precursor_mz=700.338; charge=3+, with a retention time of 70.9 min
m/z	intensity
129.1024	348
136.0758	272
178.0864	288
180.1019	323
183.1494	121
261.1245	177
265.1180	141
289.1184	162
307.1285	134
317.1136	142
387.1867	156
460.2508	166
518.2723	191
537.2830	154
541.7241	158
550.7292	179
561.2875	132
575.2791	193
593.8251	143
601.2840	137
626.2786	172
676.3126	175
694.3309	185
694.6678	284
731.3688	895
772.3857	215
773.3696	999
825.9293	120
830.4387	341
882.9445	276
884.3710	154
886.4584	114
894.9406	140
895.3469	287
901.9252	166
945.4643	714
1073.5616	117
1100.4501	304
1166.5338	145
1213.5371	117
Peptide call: YENGK(carb)YDIKDVGVDNAGAK (confidence 20%); or (carb)-YENGKYDIKDVGVDNAGAK (confidence 15%)
Localization is not certain.
Fragment matches, taking the likeliest candidate:
731.3688	y8
945.4643	y10
129.1024	y1-H2O
830.4387	y9
694.6678	precursor-NH3^3+
136.0758	imm. Y
575.2791	y6
694.3309	precursor-H2O^3+
676.3126	b11-NH3^2+
460.2508	y5
537.2830	y11^2+
593.8251	y12^2+
265.1180	a2
894.9406	y17-H2O^2+
1073.5616	y11

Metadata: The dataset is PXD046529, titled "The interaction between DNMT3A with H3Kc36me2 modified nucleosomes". organism=Homo sapiens. Sample details: material: recombinant DNMT3A1 (1-427) in complex with H3Kc36me2 nucleosomes; treatment: EDC/sulfo-NHS cross-linking; extract: gel bands above DNMT3A1 1-427, tryptic digest. Proteolysis: trypsin. Spectrometer: Orbitrap Fusion Lumos.